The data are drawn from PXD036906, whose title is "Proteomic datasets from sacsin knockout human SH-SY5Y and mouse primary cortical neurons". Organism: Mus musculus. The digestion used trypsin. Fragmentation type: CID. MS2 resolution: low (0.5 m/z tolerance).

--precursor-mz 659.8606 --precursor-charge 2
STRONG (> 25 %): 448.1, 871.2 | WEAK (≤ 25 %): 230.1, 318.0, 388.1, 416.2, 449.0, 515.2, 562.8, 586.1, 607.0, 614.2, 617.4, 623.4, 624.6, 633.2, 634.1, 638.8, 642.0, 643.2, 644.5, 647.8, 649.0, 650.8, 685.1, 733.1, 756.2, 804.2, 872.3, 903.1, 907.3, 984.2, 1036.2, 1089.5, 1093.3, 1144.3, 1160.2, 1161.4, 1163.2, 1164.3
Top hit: (+229.16)-WVAVADIC(+57.02)R
Est. probability: 99%
Calculated monoisotopic mass: 1317.7066 Da; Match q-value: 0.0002; Neutral mass: 1317.707 Da; Order not shown by the fragments: none
Matched peaks:
ion	m/z
a1	388.1
b1	416.2
y3	448.1
y3 iso1	449.0
b2	515.2
y4	562.8
b3	586.1
y5	634.1
p-H2O++	650.8
b4	685.1
y6	733.1
b5	756.2
y7	804.2
b6	871.2
b6 iso1	872.3
y8	903.1
b7	984.2
b8	1144.3